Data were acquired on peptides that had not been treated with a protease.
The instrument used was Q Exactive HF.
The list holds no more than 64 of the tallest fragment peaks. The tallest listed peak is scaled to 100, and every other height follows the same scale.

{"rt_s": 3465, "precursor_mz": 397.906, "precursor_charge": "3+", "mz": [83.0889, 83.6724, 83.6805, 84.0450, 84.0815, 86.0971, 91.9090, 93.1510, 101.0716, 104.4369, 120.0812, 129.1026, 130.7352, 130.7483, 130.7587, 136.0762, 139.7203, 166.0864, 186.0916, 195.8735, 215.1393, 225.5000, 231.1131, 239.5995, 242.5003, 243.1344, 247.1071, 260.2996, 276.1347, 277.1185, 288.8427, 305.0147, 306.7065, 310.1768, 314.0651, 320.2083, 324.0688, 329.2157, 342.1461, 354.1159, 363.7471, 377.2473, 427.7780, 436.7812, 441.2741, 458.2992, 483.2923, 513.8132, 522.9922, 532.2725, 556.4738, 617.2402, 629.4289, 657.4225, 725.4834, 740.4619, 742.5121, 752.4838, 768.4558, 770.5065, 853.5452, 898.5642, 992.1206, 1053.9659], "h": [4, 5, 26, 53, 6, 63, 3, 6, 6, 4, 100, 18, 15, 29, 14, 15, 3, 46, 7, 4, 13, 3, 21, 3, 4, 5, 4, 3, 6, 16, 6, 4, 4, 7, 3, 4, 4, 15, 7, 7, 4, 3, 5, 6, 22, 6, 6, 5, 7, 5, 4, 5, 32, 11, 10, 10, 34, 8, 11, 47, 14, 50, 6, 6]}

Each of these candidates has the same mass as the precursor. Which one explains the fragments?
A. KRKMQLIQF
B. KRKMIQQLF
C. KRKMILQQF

Answer: C
Matched b and y ions per candidate: 3 for A, 4 for B and 6 for C.

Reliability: 0.99
What each peak is: 120.0812 immonium F, 86.0971 immonium L/I, 84.0450 immonium Q-NH3, 898.5642 b7+, 770.5065 b6+, 166.0864 y1+, 742.5121 a6+, 629.4289 a5+, 441.2741 b7-NH3++, 277.1185 y2-NH3+, 329.2157 b5++, 657.4225 b5+, 101.0716 immonium Q, 84.0815 immonium K-NH3, 483.2923 internal ILQQ, 276.1347 y2-H2O+, 513.8132 b8++, 320.2083 b5-H2O++, 377.2473 b6-NH3++